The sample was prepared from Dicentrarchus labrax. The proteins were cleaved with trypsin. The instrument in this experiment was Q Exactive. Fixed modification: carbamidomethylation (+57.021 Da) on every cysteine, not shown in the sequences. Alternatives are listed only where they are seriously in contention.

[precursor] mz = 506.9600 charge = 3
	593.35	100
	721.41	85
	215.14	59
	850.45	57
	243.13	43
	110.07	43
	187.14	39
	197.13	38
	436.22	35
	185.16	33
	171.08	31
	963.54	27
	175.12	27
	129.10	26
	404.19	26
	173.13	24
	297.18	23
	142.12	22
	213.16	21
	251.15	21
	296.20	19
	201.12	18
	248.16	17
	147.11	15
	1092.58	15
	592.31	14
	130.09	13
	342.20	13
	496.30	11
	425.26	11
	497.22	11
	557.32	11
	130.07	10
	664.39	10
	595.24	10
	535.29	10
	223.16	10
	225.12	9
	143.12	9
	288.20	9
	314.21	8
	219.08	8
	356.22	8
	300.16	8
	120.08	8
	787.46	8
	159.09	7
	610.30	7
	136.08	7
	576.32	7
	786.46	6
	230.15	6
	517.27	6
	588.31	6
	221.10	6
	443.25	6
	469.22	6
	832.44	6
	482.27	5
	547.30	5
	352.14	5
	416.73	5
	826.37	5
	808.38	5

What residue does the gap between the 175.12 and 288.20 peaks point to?
The difference is 113.08, which corresponds to leucine or isoleucine (L/I), residue mass 113.08.

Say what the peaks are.
110.07 is imm. H, 173.13 is int TV-CO, 175.12 is y1, 185.16 is int VL-CO, 187.14 is a2, 197.13 is b2-H2O, 201.12 is int TV, 213.16 is int VL, 215.14 is b2, 223.16 is int HL-CO, 225.12 is int LE-H2O, 243.13 is int LE, 251.15 is int HL, 288.20 is y2, 296.20 is b3-H2O, 297.18 is y5(2+), 300.16 is int LEG, 314.21 is b3, 342.20 is int VLE, 356.22 is int LEL, 416.73 is y8-H2O(2+), 425.26 is y3, 443.25 is int TVLE, 482.27 is y9(2+), 496.30 is y4, 576.32 is y5-NH3, 593.35 is y5, 664.39 is y6, 721.41 is y7, 832.44 is y8-H2O, 850.45 is y8, 963.54 is y9, 1092.58 is y10

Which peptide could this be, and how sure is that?
ITVLELEGAPAHLR - 0.99